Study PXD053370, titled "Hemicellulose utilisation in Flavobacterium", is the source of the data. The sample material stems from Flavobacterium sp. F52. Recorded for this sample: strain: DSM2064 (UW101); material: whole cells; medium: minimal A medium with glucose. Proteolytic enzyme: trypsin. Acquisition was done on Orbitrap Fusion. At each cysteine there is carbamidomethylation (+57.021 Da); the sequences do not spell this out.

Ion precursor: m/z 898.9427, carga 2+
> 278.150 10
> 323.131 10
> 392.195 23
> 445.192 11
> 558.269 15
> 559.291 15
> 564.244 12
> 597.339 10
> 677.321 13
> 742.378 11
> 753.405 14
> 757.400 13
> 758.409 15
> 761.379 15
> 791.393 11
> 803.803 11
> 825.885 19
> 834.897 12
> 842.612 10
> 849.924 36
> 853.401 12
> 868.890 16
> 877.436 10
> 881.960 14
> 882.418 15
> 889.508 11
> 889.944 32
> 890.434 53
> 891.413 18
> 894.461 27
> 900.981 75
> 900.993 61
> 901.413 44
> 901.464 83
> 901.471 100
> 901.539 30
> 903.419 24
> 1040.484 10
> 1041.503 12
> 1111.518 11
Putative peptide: VSEELKAHPELGDNMK (99%)
Formula: C76H125N21O27S
Calculated mass: 1795.8774 Da
Error: -3.7 ppm
Explained intensity: 30%
Bond coverage: 10 of 15
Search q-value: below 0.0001
Residues the ladder does not order: V1-E4, P9-E10, G12-D13
Assigned peaks: y2 +MK = 278.15 | y3 +N = 392.20 | y5 +GD = 564.24 | y6 +L = 677.32 | y8 +PE = 903.42 | y9 +H = 1040.48 | y10 +A = 1111.52 | b4 = 445.19 | b5 +L = 558.27 | b7 +KA = 757.40 | b8 +H = 894.46 | b15^2 = 825.89 | b8-NH3 = 877.44 | precursor-H2O^2 = 889.94 | precursor-NH3^2 = 890.43